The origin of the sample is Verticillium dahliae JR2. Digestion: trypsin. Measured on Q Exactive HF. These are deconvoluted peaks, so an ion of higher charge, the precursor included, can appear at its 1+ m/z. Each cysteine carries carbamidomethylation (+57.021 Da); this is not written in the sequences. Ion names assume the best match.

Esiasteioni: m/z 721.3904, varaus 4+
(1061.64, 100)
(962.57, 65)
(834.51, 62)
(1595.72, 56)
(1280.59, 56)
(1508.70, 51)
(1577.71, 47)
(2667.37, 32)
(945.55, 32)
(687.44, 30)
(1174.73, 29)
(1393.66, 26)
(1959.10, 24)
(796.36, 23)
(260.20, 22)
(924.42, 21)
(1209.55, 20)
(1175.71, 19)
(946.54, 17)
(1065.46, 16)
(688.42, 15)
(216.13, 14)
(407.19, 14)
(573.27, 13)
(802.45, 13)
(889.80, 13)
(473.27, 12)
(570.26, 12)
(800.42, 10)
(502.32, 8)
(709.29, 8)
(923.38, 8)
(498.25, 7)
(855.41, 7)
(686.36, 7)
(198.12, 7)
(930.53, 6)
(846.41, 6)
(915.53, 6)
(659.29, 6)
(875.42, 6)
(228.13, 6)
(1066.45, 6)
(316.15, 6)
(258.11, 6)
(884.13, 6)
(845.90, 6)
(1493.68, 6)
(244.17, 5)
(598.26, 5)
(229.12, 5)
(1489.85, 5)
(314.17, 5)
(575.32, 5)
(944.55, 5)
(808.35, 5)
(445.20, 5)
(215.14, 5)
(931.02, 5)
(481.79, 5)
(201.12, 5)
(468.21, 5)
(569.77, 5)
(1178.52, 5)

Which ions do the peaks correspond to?
198.12 (b2-H2O), 201.12 (int. SL), 216.13 (b2), 228.13 (int. QV), 229.12 (int. LD), 258.11 (int. DAA), 260.20 (y2), 316.15 (int. LDS), 445.20 (b5), 473.27 (y8-NH3²⁺), 481.79 (y8²⁺), 502.32 (y4), 569.77 (b11²⁺), 659.29 (b7), 687.44 (y6), 796.36 (b8), 834.51 (y7), 845.90 (b17-H2O²⁺), 846.41 (b17-NH3²⁺), 889.80 (y25³⁺), 924.42 (b9), 930.53 (y17²⁺), 944.55 (y8-H2O), 945.55 (y8-NH3), 962.57 (y8), 1061.64 (y9), 1174.73 (y10), 1209.55 (b12), 1280.59 (b13), 1393.66 (b14), 1489.85 (y13), 1508.70 (b15), 1577.71 (b16-H2O), 1595.72 (b16), 1959.10 (y18), 2667.37 (y25)

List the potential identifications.
SKGGDVDHQVDAALDSLLVQFGKEILK (high)

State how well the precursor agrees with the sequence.
We calculate m/z 721.3869, so the error is +4.8 ppm.

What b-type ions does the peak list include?
b2, b5, b7, b8, b9, b11, b12, b13, b14, b15 and b16.